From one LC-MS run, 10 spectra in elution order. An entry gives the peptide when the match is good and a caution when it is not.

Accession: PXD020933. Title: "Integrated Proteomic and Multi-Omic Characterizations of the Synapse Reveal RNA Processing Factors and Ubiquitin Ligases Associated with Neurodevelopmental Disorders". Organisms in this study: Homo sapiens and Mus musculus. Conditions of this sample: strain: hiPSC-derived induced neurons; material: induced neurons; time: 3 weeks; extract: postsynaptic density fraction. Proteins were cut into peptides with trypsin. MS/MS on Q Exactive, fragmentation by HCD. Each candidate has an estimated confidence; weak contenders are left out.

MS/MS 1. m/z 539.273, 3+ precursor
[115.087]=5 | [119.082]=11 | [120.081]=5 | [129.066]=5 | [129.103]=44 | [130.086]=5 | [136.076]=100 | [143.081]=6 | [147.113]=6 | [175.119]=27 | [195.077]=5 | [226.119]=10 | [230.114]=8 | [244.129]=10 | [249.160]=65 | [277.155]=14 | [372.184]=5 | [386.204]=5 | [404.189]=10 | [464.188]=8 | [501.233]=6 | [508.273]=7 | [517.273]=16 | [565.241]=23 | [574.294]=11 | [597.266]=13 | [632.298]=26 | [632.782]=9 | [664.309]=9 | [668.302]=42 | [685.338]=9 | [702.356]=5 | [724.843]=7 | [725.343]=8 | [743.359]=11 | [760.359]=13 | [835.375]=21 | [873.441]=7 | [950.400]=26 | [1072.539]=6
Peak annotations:
y1	175.119
b2	230.114
b6(2+)	372.184
int EK[+57.0215]A	386.204
y3	404.189
y4	517.273
y5	632.298
y11-NH3(2+)	685.338
b6	743.359
y6	760.359
y7	873.441
y9	1072.539
Rank 1: TQEK[+57.0215]AQLQDLNDR
How sure: low, 60%
Runners-up: TQE[+57.0215]KAQLQDLNDR [very low, 10%]
Localization is not certain.
Observed mass: 1614.797 Da

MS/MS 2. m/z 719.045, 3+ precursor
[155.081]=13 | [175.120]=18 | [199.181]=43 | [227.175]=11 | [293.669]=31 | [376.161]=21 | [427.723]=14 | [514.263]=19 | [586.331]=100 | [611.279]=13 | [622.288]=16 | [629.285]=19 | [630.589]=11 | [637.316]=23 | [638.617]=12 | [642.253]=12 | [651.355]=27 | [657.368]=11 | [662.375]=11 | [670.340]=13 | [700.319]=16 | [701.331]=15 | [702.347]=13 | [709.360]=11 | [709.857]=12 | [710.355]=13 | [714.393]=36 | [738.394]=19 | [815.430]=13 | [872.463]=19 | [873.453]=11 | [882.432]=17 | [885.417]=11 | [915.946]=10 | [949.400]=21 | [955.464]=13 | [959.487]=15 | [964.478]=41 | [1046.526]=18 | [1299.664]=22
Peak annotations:
int PG	155.081
y1	175.120
a2	199.181
b2	227.175
y6(2+)	293.669
y10-H2O(2+)	427.723
int PGSSGK	514.263
y6	586.331
y7	657.368
b15(2+)	670.340
y8	714.393
y9	815.430
y10	872.463
y21(2+)	915.946
y22-H2O(2+)	955.464
y11	959.487
y22(2+)	964.478
y12	1046.526
y15	1299.664
Rank 1: LIPGSSGKN[+0.9840]GPVSSGTGAPGSLGR selected as M+1
How sure: fairly high, 90%
Runners-up: none found
Monoisotopic mass: 2153.1077 Da | Observed mass: 2154.113 Da (M+1 peak)

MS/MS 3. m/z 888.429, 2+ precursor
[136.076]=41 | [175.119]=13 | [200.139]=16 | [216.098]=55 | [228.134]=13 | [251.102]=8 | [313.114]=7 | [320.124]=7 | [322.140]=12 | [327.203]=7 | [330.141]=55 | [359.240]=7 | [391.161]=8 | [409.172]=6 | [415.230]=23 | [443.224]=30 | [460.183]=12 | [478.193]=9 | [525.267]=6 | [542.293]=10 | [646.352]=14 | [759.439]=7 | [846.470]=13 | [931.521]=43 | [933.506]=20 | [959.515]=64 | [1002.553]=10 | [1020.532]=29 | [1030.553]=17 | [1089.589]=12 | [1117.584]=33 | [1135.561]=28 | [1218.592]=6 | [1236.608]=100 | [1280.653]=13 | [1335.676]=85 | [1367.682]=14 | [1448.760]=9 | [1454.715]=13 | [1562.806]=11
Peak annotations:
immonium Y	136.076
y1	175.119
b3	322.140
b4-H2O	391.161
b4	409.172
b5-H2O	478.193
y9	959.515
y10	1030.553
y11	1117.584
y12	1280.653
y13	1367.682
y14	1454.715
Rank 1: SAYSSYSAPVSSS[+27.9949]LSVR
How sure: very low, 10%
Runners-up: SAYSSYSAPVSSSLS[+27.9949]VR [very low, 10%]; SAYSSYSAPVS[+27.9949]SSLSVR [very low, 10%]; SAYSSYSAPVSS[+27.9949]SLSVR [very low, 10%]
Localization is not certain.
Observed mass: 1774.843 Da

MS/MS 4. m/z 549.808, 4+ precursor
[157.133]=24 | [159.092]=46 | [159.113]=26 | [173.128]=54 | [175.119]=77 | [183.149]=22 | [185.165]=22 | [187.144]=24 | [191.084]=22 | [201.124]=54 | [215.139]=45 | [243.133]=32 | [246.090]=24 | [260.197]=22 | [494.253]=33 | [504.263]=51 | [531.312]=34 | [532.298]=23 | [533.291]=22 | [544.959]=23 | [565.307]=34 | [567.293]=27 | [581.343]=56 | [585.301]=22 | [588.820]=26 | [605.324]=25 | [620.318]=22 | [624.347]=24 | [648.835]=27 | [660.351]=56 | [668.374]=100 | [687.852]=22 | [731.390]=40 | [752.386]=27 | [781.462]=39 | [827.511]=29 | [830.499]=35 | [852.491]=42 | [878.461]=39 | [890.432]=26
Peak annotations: none
Rank 1: no peptide assigned
Observed mass: 2195.203 Da

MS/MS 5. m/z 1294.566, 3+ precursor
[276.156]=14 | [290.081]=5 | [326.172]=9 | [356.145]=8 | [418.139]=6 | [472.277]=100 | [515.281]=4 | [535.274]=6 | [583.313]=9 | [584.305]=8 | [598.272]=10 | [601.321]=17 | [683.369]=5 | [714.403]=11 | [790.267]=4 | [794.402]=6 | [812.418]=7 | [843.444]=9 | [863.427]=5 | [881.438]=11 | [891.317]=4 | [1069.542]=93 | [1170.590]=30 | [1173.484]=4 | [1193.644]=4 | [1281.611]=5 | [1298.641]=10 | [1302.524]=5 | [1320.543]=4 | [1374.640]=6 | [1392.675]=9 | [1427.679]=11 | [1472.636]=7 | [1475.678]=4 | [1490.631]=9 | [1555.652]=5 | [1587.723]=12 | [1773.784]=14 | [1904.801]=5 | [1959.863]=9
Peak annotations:
y2	276.156
int EC[+57.0215]	290.081
int EPV	326.172
int PEE	356.145
int C[+57.0215]EQ	418.139
y4	472.277
b5	515.281
y9(2+)	535.274
y5-H2O	583.313
int PEELE	598.272
y5	601.321
b7	683.369
y6	714.403
b8-H2O	794.402
b8	812.418
y7	843.444
b9-H3PO4	881.438
y9	1069.542
y10	1170.590
b11-H2O	1173.484
y11-NH3	1281.611
y11	1298.641
b12-H2O	1302.524
b12	1320.543
b14-H3PO4	1392.675
y12	1427.679
b14-H2O	1472.636
b14	1490.631
y13	1587.723
y15	1773.784
b18-H2O	1904.801
y17	1959.863
Rank 1: EVTKGPAES[+79.9663]PDEGITTTEGEGEC[+57.0215]EQTPEELEPVEK
How sure: high, 98%
Runners-up: none found
Monoisotopic mass: 3880.6609 Da | Observed mass: 3880.676 Da

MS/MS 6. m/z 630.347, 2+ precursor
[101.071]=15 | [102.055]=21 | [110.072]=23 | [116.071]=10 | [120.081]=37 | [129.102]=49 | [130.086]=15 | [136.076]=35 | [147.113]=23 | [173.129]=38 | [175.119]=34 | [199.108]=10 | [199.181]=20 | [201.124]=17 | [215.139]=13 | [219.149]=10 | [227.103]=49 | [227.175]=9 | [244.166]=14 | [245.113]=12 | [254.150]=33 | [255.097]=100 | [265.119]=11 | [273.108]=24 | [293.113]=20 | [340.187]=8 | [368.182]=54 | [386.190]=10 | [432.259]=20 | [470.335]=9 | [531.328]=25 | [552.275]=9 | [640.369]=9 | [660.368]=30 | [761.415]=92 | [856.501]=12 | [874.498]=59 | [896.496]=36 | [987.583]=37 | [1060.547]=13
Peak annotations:
immonium E	102.055
a1	116.071
y1	175.119
int LL-CO	199.181
int LT	215.139
int LL	227.175
a2	245.113
b2-H2O	255.097
b2	273.108
b3-H2O	368.182
b3	386.190
y4	432.259
y5	531.328
y6	660.368
y7	761.415
y8	874.498
y9	987.583
Rank 1: [+42.0106]-TELLTEVASVR
How sure: medium, 70%
Runners-up: none found
Observed mass: 1258.679 Da

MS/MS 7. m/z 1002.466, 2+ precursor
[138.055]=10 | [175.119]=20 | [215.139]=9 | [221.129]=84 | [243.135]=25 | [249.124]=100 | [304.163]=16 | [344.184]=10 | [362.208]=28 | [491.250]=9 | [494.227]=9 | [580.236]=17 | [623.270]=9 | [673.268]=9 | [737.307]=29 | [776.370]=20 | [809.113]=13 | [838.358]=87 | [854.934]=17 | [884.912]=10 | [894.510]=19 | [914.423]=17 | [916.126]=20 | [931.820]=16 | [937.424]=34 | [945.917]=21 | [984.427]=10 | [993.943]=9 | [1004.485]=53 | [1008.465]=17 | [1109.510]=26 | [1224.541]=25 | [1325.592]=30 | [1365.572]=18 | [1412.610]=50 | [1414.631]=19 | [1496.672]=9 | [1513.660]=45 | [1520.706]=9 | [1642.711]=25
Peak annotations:
int LE-CO	215.139
a2	221.129
int LE	243.135
b2	249.124
int LET	344.184
b3	362.208
b4	491.250
y3	494.227
y4	623.270
y5	737.307
y6	838.358
y7	937.424
prec-NH3(2+)	993.943
y8	1008.465
y9	1109.510
y10	1224.541
y11	1325.592
y12	1412.610
y13	1513.660
y14	1642.711
Rank 1: TFLETSTDTAVTNEW[+31.9898]EK
How sure: fairly high, 90%
Runners-up: none found
Monoisotopic mass: 2002.9007 Da | Observed mass: 2002.917 Da

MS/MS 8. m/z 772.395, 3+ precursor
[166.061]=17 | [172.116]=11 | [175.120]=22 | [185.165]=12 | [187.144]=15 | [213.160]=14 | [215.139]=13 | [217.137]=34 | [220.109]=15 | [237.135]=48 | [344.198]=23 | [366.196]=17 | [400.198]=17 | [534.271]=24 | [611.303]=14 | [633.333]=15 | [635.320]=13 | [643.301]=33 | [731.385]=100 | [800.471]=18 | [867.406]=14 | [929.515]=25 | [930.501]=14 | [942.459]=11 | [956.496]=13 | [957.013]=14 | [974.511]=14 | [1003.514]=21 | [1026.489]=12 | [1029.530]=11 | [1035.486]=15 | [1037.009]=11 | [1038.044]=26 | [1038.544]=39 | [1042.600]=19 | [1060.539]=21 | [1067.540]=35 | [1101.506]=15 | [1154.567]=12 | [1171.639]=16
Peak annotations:
y1	175.120
y7(2+)	366.196
y7	731.385
b12	1154.567
Rank 1: TANSSPIHFAGAQTSLPAFSPGR selected as M+1
How sure: low, 60%
Runners-up: none found
Observed mass: 2314.163 Da (M+1 peak)

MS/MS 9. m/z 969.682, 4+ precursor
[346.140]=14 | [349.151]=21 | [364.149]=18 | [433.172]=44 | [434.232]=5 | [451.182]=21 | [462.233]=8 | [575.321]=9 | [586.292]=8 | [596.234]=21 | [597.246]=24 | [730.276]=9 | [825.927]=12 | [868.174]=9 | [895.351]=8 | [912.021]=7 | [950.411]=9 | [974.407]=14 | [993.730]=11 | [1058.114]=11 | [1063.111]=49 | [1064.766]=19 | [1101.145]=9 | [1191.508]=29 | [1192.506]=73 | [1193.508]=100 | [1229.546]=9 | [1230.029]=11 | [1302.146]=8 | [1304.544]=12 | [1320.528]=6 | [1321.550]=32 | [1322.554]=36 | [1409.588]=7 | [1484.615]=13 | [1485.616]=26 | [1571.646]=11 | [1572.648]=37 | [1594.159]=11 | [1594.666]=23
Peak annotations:
b5	575.321
y6	895.351
y16(2+)	974.407
y27(3+)	1101.145
y19-H2O(2+)	1192.506
y20(2+)	1230.029
y23(2+)	1409.588
y26(2+)	1594.666
Rank 1: LLGQYIPLC[+57.0215]DEDGYYKPTQC[+57.0215]HGSVGQ[+0.9840]C[+57.0215]WC[+57.0215]VDR
How sure: very low, 30%
Runners-up: LLGQYIPLC[+57.0215]DEDGYYKPTQ[+0.9840]C[+57.0215]HGSVGQC[+57.0215]WC[+57.0215]VDR [very low, 25%]
Localization is not certain.
Observed mass: 3874.699 Da

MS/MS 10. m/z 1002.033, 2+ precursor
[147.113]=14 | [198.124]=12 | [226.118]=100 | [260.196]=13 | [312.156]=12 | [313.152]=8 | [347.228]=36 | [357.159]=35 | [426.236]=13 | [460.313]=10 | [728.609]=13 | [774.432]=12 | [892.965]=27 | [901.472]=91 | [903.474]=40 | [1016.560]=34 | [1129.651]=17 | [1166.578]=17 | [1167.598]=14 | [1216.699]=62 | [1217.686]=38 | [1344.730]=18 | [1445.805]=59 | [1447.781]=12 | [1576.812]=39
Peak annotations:
y1	147.113
int PQ-CO	198.124
int PQ	226.118
y2	260.196
int SPQ	313.152
y3	347.228
int PQM	357.159
b4	426.236
y4	460.313
y7	774.432
y16-NH3(2+)	892.965
y16(2+)	901.472
y8	903.474
y9	1016.560
y10	1129.651
y12	1344.730
y14	1576.812
Rank 1: LSPQMTQSLLENEALSLK selected as M+1
How sure: high, 99%
Runners-up: none found
Monoisotopic mass: 2001.0452 Da | Observed mass: 2002.051 Da (M+1 peak)